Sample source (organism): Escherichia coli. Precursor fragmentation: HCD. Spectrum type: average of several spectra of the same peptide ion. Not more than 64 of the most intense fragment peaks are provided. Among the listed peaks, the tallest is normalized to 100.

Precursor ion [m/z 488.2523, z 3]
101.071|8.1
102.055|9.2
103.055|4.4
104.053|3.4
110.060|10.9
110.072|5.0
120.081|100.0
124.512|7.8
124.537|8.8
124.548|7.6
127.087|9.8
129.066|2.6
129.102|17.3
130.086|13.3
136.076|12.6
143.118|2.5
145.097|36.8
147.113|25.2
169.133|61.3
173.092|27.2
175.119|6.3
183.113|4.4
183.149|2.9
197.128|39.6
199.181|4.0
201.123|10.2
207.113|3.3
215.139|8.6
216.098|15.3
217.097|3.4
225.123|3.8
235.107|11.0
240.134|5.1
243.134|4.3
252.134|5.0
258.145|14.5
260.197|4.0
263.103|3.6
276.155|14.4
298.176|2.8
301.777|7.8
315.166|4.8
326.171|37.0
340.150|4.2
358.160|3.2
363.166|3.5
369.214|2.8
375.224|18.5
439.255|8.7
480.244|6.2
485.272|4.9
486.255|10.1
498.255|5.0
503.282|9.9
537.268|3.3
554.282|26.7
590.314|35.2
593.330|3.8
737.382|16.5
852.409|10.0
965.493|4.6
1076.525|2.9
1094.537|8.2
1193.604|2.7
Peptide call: ATPVELDFSQVEK
Posterior probability: 0.99
Mods: none | Formula: C65H103N15O23 | Calculated mass: 1461.7351 Da | Explained intensity: 84% | Protein's organism: Escherichia coli
Ions assigned:
- y1 +K, 147.11
- y2 +E, 276.16
- y3 +V, 375.22
- y4 +Q, 503.28
- y5 +S, 590.31
- y6 +F, 737.38
- y7 +D, 852.41
- y8 +L, 965.49
- y9 +E, 1094.54
- y10 +V, 1193.60
- b2 +AT, 173.09
- b4 +PV, 369.21
- b5 +E, 498.26
- y1-H2O, 129.10
- y1-NH3, 130.09
- y2-H2O, 258.15
- y4-H2O, 485.27
- y4-NH3, 486.26
- y9-H2O, 1076.53
- b3-H2O, 252.13
- b5-H2O, 480.24
- b6-H2O, 593.33
- a2, 145.10
- int PV-CO, 169.13
- int PV, 197.13
- int FS-CO, 207.11
- int EL-CO, 215.14
- int SQ, 216.10
- int FS-H2O, 217.10
- int EL-H2O, 225.12
- int FS, 235.11
- int EL, 243.13
- int DF, 263.10
- int TPV, 298.18
- int SQV, 315.17
- int PVE, 326.17
- int ELD-H2O, 340.15
- int ELD, 358.16
- int FSQ, 363.17
- int PVEL, 439.26
- int PVELD, 554.28
- Q immonium, 101.07
- E immonium, 102.06
- F immonium, 120.08